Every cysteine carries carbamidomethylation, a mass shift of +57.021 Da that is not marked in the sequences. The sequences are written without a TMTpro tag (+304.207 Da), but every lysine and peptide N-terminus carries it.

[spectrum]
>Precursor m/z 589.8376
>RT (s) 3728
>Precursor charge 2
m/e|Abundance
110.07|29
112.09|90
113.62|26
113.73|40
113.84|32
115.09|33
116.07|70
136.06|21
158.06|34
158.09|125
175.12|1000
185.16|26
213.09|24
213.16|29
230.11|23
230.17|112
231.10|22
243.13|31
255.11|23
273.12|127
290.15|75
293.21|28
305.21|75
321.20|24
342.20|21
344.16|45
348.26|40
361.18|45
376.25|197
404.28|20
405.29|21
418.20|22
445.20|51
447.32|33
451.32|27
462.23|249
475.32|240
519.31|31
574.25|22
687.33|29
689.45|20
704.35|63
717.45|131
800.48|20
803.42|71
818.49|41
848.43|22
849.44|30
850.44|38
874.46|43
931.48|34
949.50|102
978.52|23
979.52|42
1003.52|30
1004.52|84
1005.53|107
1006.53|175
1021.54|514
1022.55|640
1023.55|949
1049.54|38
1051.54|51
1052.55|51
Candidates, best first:
  AVIETADR (confident)
Matched intensity: 43%; Backbone bonds with an ion: 6 of 7; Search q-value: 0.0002; Source protein: Peptidyl-prolyl cis-trans isomerase D (PPID, Q08752); Location: 258-265; Residues the ladder does not order: I3-E4
Peaks accounted for:
y1: 175.12
y2: 290.15
y3: 361.18
y4: 462.23
y6: 704.35
y7: 803.42
b1: 376.25
b2: 475.32
b4: 717.45
b5: 818.49
y1-NH3: 158.09
y2-NH3: 273.12
y3-NH3: 344.16
y4-NH3: 445.20
y5-NH3: 574.25
y6-NH3: 687.33
b5-H2O: 800.48
a1: 348.26
a2: 447.32
a4: 689.45
internal VIE: 342.20
imm(R-NH3): 112.09
intact tag: 305.21

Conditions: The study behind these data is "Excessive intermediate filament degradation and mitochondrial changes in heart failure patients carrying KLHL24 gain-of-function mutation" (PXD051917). Sample origin: Homo sapiens. Proteolytic enzyme: trypsin. Instrument and fragmentation method: Orbitrap Exploris 480, HCD.